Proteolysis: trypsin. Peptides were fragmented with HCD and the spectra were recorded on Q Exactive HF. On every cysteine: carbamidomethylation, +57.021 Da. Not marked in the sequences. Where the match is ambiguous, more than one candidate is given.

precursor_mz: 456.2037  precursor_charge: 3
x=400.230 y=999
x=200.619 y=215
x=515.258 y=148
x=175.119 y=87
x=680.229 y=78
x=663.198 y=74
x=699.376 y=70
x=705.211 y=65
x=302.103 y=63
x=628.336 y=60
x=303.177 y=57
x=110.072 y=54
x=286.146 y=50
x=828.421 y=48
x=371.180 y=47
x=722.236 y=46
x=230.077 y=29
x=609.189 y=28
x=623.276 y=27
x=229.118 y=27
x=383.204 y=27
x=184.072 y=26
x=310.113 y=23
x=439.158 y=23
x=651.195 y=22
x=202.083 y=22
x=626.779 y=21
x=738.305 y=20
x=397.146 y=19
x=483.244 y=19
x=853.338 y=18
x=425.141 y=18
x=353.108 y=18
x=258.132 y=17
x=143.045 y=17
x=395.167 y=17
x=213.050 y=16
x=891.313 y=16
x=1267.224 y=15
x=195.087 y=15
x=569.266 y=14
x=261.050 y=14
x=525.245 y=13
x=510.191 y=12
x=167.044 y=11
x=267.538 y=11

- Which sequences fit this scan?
  NDDGHEALDPQR
Assignment confidence: 0.99

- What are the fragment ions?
  175.119 y(1)
303.177 y(2)
400.230 y(3)
200.619 y(3)^2+
515.258 y(4)
258.132 y(4)^2+
628.336 y(5)
699.376 y(6)
828.421 y(7)
483.244 y(8)^2+
569.266 y(10)^2+
626.779 y(11)^2+
230.077 b(2)
383.204 y(3)-NH3
213.050 b(2)-NH3
651.195 b(6)-NH3
722.236 b(7)-NH3
202.083 a(2)
195.087 internal GH
229.118 internal LD
310.113 internal DGH
395.167 internal GHEA
425.141 internal DDGH
439.158 internal DGHE
110.072 imm. H

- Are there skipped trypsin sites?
  It has none.

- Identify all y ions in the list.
  y1, y2, y3, y4, y5, y6, y7, y8, y10 and y11.